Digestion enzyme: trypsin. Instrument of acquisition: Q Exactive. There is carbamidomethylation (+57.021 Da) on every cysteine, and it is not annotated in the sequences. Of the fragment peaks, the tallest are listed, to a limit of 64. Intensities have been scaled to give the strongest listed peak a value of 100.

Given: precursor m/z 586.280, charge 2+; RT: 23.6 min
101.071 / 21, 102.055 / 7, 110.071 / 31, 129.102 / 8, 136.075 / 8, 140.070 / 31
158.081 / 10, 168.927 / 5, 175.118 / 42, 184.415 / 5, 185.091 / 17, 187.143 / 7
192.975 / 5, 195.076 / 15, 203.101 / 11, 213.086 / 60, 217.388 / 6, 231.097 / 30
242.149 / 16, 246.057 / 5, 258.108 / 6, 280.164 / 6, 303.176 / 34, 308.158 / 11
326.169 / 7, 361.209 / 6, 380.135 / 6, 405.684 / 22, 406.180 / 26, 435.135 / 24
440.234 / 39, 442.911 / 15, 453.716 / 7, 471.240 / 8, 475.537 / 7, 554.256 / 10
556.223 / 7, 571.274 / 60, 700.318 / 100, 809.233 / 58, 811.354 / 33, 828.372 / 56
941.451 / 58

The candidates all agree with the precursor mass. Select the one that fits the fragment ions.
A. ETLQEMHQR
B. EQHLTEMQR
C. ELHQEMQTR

A

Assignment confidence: near certain, 99%
Peak labels:
- 700.318: y5
- 213.086: b2-H2O
- 571.274: y4
- 941.451: y7
- 828.372: y6
- 175.118: y1
- 440.234: y3
- 303.176: y2
- 811.354: y6-NH3
- 110.071: Imm-H
- 231.097: b2
- 406.180: y6-NH3++
- 405.684: y6-H2O++
- 101.071: Imm-Q
- 242.149: internal LQ
- 203.101: a2
- 554.256: y4-NH3
- 471.240: y7++
- 326.169: b3-H2O
- 102.055: a1
- 258.108: internal QE